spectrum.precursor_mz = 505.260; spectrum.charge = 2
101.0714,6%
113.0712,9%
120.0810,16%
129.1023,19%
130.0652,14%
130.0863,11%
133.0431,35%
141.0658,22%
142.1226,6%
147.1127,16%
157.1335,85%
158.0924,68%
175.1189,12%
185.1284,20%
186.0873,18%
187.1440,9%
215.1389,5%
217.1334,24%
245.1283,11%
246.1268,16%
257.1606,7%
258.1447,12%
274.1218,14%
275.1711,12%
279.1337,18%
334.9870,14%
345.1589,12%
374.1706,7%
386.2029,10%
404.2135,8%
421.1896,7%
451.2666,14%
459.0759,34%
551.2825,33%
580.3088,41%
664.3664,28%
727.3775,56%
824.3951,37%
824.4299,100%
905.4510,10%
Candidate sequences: {"NAPFELYR": "95%"}
Modifications: none
Molecular formula: C47H68N12O13
Matched intensity: 37%
Backbone bonds with an ion: 5 of 7
Peak assignments:
101.0714,6% [n/a]
113.0712,9% [n/a]
120.0810,16% [imm F]
129.1023,19% [n/a]
130.0652,14% [n/a]
130.0863,11% [n/a]
133.0431,35% [n/a]
141.0658,22% [n/a]
142.1226,6% [n/a]
147.1127,16% [n/a]
157.1335,85% [n/a]
158.0924,68% [a2]
175.1189,12% [y1]
185.1284,20% [n/a]
186.0873,18% [b2]
187.1440,9% [n/a]
215.1389,5% [n/a]
217.1334,24% [n/a]
245.1283,11% [n/a]
246.1268,16% [n/a]
257.1606,7% [n/a]
258.1447,12% [n/a]
274.1218,14% [n/a]
275.1711,12% [n/a]
279.1337,18% [n/a]
334.9870,14% [n/a]
345.1589,12% [n/a]
374.1706,7% [internal PFE]
386.2029,10% [n/a]
404.2135,8% [n/a]
421.1896,7% [n/a]
451.2666,14% [y3]
459.0759,34% [n/a]
551.2825,33% [n/a]
580.3088,41% [y4]
664.3664,28% [n/a]
727.3775,56% [y5]
824.3951,37% [n/a]
824.4299,100% [y6]
905.4510,10% [n/a]
Further peaks fit a co-eluting peptide: ALC[Carbamidomethyl]LFEQK, charge 2, m/z 504.76; its peaks: y1 at 147.1127 | b2 at 185.1284 | y2 at 275.1711 | b3 at 345.1589 | y3 at 404.2135 | y4 at 551.2825 | y5 at 664.3664 | y6 at 824.3951

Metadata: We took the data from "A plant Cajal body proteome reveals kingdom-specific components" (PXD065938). The biological material was derived from Nicotiana benthamiana. Sample details: material: leaf; extract: streptavidin-enriched biotinylated proteins; treatment: biotin labelling; method: Q Exactive HF, top7; pooled peak list. The proteins underwent trypsin digestion. Fragment m/z values are singly charged equivalents where a charge could be assigned, and as recorded otherwise.